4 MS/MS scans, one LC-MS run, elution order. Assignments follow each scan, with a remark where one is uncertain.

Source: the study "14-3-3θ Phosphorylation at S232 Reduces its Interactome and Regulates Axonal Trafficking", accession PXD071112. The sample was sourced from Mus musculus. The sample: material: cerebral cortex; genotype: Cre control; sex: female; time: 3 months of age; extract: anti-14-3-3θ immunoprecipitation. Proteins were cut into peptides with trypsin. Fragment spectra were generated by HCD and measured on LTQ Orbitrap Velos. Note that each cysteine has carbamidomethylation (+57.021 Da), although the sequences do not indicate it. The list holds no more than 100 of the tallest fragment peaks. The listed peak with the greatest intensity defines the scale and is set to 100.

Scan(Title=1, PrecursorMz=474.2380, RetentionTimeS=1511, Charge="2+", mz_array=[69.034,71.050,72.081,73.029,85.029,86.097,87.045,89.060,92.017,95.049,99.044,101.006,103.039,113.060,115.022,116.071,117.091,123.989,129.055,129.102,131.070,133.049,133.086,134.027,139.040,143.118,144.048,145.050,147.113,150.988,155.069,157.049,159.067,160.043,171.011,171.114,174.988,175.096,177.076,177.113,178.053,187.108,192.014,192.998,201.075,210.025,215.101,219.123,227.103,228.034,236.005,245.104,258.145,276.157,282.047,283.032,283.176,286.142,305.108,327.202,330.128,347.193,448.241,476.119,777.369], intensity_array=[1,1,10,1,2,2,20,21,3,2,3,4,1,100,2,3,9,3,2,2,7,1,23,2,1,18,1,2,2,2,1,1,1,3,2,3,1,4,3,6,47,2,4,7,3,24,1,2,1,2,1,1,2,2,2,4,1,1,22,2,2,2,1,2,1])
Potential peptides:
#1 AVDAE(me)TAEK [35%]
#2 something unlisted [65%]
Fragment assignments:
143.118 → a2
72.081 → imm. V
171.114 → b2
129.102 → y1-H2O
258.145 → a3
147.113 → y1
276.157 → y2
347.193 → y3
448.241 → y4
777.369 → y7
286.142 → b3

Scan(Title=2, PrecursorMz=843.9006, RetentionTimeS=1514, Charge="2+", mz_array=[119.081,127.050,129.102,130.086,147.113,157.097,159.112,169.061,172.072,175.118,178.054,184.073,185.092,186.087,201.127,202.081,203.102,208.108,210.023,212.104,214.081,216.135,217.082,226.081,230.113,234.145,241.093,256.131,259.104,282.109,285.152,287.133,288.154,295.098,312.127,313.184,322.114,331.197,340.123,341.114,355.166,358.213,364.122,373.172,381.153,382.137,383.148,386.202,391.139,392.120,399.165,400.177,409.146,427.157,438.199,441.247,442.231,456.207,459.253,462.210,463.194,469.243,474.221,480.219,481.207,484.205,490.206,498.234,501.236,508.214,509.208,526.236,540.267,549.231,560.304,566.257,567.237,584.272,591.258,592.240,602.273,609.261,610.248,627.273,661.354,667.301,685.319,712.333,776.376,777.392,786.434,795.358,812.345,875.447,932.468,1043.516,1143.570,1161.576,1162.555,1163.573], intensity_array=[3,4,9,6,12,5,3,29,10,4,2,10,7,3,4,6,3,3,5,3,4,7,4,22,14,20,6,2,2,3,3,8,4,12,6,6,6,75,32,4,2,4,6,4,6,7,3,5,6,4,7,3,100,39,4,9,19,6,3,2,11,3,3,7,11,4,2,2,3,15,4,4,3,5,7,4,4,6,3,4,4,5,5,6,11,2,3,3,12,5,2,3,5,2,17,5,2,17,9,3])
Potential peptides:
#1 AD(-h2o)GNSVTQGVDTTQPSK [90%]
Molecular formula: C68H111N21O29
Backbone bonds with an ion: 15 of 16
Fragment assignments:
409.146 → b5-H2O
331.197 → y3
427.157 → b5
340.123 → b4
169.061 → b2
226.081 → b3
234.145 → y2
442.231 → y4-NH3
1161.576 → y11
932.468 → y9
508.214 → b6-H2O
230.113 → int TQ
776.376 → y7
147.113 → y1
661.354 → y6
184.073 → int NS-H2O
172.072 → int GN
441.247 → y4-H2O
129.102 → y1-H2O
287.133 → int TQG
399.165 → a5
185.092 → int PS
560.304 → y5
216.135 → y2-H2O
312.127 → a4
202.081 → int NS
313.184 → y3-H2O
627.273 → b7
130.086 → y1-NH3
241.093 → int GNS-H2O
322.114 → b4-H2O
157.097 → int GV
610.248 → b7-NH3
386.202 → int VTQG
609.261 → b7-H2O
217.082 → int DT
288.154 → int SVT
373.172 → int GVDT
203.102 → int TT
459.253 → y4
212.104 → int TQ-H2O
186.087 → int QG
875.447 → y8
259.104 → int GNS
1143.570 → y11-H2O

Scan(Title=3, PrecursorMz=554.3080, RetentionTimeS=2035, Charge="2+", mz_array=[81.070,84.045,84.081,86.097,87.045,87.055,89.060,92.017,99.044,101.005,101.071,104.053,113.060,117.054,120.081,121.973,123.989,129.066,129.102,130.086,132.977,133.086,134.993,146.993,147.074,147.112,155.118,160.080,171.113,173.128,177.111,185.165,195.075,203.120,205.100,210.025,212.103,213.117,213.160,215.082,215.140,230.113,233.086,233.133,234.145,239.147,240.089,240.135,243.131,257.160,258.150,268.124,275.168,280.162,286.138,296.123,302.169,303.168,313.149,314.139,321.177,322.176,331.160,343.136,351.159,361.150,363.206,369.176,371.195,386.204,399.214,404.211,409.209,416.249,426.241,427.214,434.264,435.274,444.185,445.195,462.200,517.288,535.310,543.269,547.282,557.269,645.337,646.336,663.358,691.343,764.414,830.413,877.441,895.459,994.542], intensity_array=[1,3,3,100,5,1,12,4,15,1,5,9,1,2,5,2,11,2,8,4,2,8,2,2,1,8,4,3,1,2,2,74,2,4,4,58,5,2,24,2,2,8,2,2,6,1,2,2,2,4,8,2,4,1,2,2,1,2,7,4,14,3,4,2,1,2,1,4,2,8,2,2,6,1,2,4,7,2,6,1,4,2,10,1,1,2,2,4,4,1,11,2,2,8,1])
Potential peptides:
#1 IVMTQTLSSK [75%]
#2 something unlisted [25%]
Fragment assignments:
86.097 → imm. L/I
185.165 → a2
213.160 → b2
321.177 → y3
764.414 → y7
535.310 → y5
104.053 → imm. M
129.102 → y1-H2O
895.459 → y8
147.112 → y1
230.113 → int TQ
434.264 → y4
313.149 → int TQT-H2O
234.145 → y2
101.071 → imm. Q
212.103 → int TQ-H2O
462.200 → int MTQT
130.086 → y1-NH3
331.160 → int TQT
646.336 → y6-NH3
663.358 → y6
84.081 → imm. K-NH3
84.045 → imm. Q-NH3
877.441 → y8-H2O
215.140 → int TL
303.168 → y3-H2O
302.169 → int TLS
416.249 → y4-H2O

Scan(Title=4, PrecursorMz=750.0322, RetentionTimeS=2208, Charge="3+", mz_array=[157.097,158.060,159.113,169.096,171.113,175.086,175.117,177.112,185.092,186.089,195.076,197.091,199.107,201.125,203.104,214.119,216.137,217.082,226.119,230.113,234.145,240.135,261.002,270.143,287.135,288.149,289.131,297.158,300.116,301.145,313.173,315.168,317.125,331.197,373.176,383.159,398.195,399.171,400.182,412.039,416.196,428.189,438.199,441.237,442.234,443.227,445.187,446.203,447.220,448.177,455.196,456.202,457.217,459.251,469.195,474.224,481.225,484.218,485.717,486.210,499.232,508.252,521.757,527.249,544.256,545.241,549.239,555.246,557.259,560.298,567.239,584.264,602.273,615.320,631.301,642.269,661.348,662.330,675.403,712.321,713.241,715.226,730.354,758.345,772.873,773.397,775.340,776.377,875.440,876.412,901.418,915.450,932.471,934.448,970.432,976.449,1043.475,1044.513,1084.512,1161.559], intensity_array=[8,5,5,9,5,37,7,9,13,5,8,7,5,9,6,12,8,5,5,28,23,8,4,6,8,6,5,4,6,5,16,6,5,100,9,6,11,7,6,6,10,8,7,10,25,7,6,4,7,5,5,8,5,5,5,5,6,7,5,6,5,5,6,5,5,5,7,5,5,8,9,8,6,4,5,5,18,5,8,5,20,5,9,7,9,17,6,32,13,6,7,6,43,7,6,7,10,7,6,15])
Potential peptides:
#1 VNW(ox)KADGNSVTQGVDTTQPSK [70%]
#2 something unlisted [30%]
Fragment assignments:
331.197 → y3
932.471 → y9
776.377 → y7
230.113 → int TQ
442.234 → y4-NH3
234.145 → y2
661.348 → y6
1161.559 → y11
185.092 → int PS
875.440 → y8
214.119 → b2
416.196 → b3
730.354 → b6
560.298 → y5
216.137 → y2-H2O
287.135 → int TQG
157.097 → y3-H2O++
197.091 → b2-NH3
399.171 → b3-NH3
901.418 → b8
970.432 → b9-H2O
486.210 → b9-NH3++
203.104 → int TT
915.450 → y9-NH3
521.757 → y10-H2O++
400.182 → int QGVD
289.131 → int NW(ox)-CO
226.119 → int QP
544.256 → b10++
317.125 → int NW(ox)
485.717 → b9-H2O++
217.082 → int DT
459.251 → y4
615.320 → b5